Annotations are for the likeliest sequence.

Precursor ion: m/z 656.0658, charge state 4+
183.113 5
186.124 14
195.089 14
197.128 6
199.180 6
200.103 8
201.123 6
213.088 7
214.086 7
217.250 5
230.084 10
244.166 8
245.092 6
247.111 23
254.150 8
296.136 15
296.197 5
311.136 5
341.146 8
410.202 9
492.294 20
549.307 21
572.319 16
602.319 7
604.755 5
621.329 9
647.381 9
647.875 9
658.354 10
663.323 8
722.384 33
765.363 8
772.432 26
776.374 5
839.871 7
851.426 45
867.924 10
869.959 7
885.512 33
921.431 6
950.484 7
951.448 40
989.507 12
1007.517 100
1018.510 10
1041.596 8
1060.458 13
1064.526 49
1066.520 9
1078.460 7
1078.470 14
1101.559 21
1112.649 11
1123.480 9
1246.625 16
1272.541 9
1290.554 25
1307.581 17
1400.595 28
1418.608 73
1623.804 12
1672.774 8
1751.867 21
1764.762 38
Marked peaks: 195.089 b2+, 197.128 int. PV, 213.088 int. PD, 254.150 int. PVG, 296.136 b3+, 341.146 int. PDQ, 492.294 y4+, 602.319 y11++, 621.329 y5+, 722.384 y6+, 851.426 y7+, 950.484 y8+, 989.507 y9-H2O+, 1007.517 y9+, 1060.458 b10-H2O+, 1078.470 b10+, 1272.541 b12-H2O+, 1290.554 b12+, 1400.595 b13-H2O+, 1418.608 b13+
Candidate peptides:
1. GHTPEGHQFSPDQPVGVETEGFIR 90%
PTMs: none; Formula: C115H169N33O38; Precursor error: +1.3 ppm; Matched intensity: 44%; Observed mass: 2620.234 Da

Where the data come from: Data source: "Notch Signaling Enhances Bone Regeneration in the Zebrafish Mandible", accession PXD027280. The material is from Danio rerio. Sample conditions: material: regenerating mandible tissue. Proteins were subjected to digestion with trypsin. Which instrument? Q Exactive HF. The software merged each recognised isotope cluster into one peak at charge 1.